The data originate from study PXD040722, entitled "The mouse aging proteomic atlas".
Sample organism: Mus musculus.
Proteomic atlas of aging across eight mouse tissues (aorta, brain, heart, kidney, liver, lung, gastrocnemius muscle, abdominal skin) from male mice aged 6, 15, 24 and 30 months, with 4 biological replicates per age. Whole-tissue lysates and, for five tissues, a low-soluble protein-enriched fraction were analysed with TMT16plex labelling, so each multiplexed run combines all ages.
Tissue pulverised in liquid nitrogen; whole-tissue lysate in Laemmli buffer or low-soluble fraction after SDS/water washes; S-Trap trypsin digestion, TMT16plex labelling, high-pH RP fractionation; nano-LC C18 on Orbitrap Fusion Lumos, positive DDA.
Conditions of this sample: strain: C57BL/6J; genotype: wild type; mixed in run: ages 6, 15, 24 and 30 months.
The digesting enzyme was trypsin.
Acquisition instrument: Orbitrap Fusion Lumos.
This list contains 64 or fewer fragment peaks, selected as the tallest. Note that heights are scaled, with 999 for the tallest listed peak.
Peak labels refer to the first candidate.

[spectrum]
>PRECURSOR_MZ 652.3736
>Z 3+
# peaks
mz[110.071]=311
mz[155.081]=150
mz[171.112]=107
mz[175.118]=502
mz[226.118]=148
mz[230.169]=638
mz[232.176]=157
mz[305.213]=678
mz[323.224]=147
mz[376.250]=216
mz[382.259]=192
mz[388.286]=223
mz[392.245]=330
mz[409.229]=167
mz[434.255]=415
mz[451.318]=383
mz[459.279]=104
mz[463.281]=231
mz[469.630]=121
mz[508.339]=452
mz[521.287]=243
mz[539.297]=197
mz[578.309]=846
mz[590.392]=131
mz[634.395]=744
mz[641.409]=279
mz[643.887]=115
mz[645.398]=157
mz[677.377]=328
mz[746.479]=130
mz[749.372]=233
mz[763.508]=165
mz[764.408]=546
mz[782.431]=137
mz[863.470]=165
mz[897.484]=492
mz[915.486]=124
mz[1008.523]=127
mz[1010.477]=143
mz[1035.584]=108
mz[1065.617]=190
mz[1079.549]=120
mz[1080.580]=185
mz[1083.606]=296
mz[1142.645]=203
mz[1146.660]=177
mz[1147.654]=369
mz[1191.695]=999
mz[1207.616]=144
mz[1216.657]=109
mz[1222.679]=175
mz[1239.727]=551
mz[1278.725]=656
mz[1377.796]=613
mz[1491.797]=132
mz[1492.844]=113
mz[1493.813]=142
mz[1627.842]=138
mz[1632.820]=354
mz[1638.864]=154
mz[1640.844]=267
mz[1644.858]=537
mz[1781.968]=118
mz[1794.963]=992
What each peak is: 175.12 (y1); 763.51 (y4); 382.26 (y4++); 1191.70 (y8); 1278.73 (y9); 1377.80 (y10); 782.43 (y12++); 392.25 (b1); 463.28 (b2); 578.31 (b3); 677.38 (b4); 764.41 (b5); 590.39 (y2-NH3); 746.48 (y4-NH3); 305.21 (cleaved tag)
Sequence: (tmtpro)-SADVSPTTEGVK(tmtpro)R (prob. 99%)
Mods: a TMTpro tag on the N-terminus and a TMTpro tag on K12 | Theoretical neutral mass: 1954.0980 Da | Mass error: +0.5 ppm | Share of listed intensity explained: 34% | Bonds covered: 7 of 12 | Precursor neutral mass: 1954.099 Da